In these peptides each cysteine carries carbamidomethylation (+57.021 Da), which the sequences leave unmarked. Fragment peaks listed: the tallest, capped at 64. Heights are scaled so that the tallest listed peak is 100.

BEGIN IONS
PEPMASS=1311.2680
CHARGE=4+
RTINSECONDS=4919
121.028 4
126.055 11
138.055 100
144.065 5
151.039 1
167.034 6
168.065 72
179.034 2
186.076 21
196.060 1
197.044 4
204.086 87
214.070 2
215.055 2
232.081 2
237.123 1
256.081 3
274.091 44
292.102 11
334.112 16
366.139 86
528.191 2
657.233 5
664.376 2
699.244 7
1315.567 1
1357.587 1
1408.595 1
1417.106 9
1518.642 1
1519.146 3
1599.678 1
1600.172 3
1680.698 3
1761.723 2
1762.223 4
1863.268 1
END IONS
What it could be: no peptide assigned
Measured neutral mass: 5241.043 Da

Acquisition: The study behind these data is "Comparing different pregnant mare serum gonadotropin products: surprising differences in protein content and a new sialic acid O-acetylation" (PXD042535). Species sampled: Equus caballus. Sample details: material: pregnant mare serum gonadotropin product; product: company D. Digestion: trypsin. Instrument for these spectra: Q Exactive.